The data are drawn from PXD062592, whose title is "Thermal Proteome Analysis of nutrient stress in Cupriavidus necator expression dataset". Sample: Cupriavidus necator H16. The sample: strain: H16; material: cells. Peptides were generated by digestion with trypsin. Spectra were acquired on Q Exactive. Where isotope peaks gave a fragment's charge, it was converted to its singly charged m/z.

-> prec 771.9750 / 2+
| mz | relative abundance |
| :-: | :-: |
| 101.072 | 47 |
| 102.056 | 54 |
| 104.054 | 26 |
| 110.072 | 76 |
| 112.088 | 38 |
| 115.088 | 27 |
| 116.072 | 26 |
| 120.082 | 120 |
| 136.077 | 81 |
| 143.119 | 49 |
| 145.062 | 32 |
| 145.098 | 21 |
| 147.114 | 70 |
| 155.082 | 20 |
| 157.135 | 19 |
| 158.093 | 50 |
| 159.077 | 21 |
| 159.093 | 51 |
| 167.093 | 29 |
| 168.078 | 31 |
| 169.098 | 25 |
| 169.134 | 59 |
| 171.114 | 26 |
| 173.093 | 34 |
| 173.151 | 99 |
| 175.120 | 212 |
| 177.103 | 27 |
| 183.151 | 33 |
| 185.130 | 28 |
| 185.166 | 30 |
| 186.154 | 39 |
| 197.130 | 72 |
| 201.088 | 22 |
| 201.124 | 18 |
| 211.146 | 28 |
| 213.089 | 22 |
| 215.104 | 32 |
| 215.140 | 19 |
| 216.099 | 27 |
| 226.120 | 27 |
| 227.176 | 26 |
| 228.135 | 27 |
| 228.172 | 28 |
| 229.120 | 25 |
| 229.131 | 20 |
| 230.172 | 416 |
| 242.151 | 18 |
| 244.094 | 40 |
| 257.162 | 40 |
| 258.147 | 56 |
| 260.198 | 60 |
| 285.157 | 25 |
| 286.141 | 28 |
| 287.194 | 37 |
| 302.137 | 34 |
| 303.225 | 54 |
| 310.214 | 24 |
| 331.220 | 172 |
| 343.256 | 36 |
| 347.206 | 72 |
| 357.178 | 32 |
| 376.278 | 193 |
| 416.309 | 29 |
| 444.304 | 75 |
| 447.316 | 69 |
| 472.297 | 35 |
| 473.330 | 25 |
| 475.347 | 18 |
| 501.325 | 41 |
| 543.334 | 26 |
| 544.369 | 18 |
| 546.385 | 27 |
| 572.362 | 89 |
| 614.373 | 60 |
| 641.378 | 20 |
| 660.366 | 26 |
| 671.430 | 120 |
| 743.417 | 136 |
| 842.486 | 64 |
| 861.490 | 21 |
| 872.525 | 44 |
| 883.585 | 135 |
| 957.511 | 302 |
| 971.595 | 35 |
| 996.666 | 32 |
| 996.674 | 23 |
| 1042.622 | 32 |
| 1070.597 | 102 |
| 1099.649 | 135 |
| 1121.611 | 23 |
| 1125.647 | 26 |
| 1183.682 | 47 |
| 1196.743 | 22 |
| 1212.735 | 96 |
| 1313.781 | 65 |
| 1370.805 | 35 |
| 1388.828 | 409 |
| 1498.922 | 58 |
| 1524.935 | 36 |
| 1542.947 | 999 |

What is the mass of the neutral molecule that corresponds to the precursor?
The neutral mass is 1541.935 Da, from (m/z − 1.00728) × 2.

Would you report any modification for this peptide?
Yes, as follows: a TMT 6/10/11-plex tag on the N-terminus.

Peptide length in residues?
13 amino acid residues.

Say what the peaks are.
175.120 = y1, 347.206 = y3, 660.366 = y6, 872.525 = y8, 971.595 = y9, 1042.622 = y10, 1099.649 = y11, 1212.735 = y12, 331.220 = b1, 444.304 = b2, 501.325 = b3, 572.362 = b4, 671.430 = b5, 883.585 = b7, 996.666 = b8, 1196.743 = b10, 158.093 = y1-NH3, 229.131 = y2-NH3, 303.225 = a1, 416.309 = a2, 473.330 = a3, 544.369 = a4, 1542.947 = p, 228.135 = internal GAV, 242.151 = internal IGA, 302.137 = internal AET, 102.056 = E immonium, 112.088 = R-NH3 immonium, 230.172 = tag ion

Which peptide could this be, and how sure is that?
(+229.16)-TIGAVVLLAETAR
Confidence in the match: 0.99

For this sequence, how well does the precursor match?
With a calculated m/z of 771.9745, the error comes to +0.7 ppm.

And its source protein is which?
DUF262 domain-containing protein (E6A55_12750, A0AAE5ZFJ7), residues 232 to 244 (other genes whose proteins hold it: 1).